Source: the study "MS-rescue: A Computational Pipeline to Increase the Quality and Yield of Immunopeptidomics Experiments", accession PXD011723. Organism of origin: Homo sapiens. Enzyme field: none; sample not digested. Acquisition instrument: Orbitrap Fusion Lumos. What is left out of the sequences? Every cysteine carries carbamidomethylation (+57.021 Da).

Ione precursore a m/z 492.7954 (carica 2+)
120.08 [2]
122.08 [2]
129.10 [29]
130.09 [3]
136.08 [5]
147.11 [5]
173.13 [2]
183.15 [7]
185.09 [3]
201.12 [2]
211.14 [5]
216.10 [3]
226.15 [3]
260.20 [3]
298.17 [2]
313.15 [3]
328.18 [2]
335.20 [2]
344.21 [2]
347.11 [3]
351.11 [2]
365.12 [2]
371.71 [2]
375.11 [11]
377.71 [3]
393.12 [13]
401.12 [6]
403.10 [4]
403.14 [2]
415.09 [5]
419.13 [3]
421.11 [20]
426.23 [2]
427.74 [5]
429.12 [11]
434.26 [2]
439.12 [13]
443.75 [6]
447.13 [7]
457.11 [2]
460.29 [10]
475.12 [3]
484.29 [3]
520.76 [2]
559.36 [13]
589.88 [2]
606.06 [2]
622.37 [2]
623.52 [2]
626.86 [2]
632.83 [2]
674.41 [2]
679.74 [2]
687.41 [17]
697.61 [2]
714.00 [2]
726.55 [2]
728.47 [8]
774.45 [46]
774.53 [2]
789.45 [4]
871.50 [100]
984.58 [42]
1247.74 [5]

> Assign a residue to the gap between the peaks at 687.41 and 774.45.
A gap of 87.04 fits serine (S), residue mass 87.03.

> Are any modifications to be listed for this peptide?
No modifications to list.

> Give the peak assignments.
183.15 a2 | 185.09 internal PS | 211.14 b2 | 216.10 internal SQ | 298.17 b3 | 313.15 internal PSQ | 335.20 y6-H2O²⁺ | 344.21 y6²⁺ | 426.23 b4 | 427.74 y8-NH3²⁺ | 434.26 b8²⁺ | 460.29 y4 | 559.36 y5 | 687.41 y6 | 774.45 y7 | 871.50 y8 | 984.58 p

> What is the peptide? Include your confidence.
* LPSQVSRVV	0.99